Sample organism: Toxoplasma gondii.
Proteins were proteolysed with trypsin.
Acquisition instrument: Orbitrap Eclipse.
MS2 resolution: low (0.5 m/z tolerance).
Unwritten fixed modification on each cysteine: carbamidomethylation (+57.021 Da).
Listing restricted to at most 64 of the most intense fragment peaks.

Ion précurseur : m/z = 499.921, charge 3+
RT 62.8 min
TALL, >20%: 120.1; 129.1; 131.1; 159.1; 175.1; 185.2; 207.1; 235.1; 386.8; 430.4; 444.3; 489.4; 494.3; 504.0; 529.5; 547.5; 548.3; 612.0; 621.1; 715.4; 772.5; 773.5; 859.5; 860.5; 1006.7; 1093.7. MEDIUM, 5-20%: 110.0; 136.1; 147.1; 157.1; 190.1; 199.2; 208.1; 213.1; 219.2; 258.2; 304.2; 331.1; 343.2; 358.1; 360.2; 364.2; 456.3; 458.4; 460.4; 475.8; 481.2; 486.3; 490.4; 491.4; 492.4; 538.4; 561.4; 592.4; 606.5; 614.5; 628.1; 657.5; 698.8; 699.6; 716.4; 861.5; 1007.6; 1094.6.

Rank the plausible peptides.
1) TGVFSFSGPEWKR [0.99]

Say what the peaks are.
120.1,imm F
859.5,y7+
621.1,y10++
430.4,y7++
772.5,y6+
547.5,y9++
386.8,y6++
504.0,y8++
715.4,y5+
860.5,y7+ isotope
1006.7,y8+
175.1,y1+
773.5,y6+ isotope
1093.7,y9+
131.1,a2+
489.4,y3+
612.0,y10-H2O++
494.3,p-H2O+++
1007.6,y8+ isotope
258.2,b3+
716.4,y5+ isotope
1094.6,y9+ isotope
492.4,b5+

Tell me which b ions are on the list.
b3 and b5.

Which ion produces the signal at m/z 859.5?
m/z 859.5 is labelled y7+, which refers to the last 7 residues (SGPEWKR), charge 1+.

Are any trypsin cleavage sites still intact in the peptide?
No cut occurred after K12, so the count is 1.